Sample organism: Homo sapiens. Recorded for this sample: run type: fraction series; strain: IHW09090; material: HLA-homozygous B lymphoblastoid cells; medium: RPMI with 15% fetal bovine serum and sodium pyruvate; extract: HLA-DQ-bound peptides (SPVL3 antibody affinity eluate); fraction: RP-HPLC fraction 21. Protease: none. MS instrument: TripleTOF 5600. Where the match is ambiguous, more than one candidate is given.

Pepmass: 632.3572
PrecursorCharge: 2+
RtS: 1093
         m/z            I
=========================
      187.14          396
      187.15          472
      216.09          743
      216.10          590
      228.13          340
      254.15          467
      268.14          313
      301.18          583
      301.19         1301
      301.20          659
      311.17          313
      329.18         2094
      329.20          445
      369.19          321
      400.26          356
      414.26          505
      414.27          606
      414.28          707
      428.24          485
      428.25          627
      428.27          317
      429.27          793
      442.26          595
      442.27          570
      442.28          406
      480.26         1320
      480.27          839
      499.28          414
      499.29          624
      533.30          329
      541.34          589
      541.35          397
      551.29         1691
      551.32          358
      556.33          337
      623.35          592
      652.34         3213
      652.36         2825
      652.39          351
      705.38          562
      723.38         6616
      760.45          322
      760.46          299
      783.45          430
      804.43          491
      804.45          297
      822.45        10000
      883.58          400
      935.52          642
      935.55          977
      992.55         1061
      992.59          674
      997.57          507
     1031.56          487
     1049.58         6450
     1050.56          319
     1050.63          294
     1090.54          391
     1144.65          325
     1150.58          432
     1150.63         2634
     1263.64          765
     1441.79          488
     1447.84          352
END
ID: ITGGIVATAGRFT
Match probability: 99%
Modifications: none | Chemical formula: C56H94N16O17 | Theoretical neutral mass: 1262.6983 Da | Mass error: +1.2 ppm | Explained intensity: 64% | Backbone bonds with an ion: 11 of 12 | Precursor neutral mass: 1262.700 Da | Order taken from the database: G10-R11
Ion assignments:
480.26  y4
551.29  y5 +A
652.34  y6 +T
723.38  y7 +A
822.45  y8 +V
935.52  y9 +I
992.55  y10 +G
1049.58  y11 +G
1150.63  y12 +T
329.18  b4
442.27  b5 +I
541.34  b6 +V
997.57  b11
499.29  b11 2+
1144.65  b12 +F
804.43  y8-H2O
1031.56  y11-H2O
254.15  b3-H2O
311.17  b4-H2O
414.27  a5
623.35  precursor-H2O 2+
228.13  GGI internal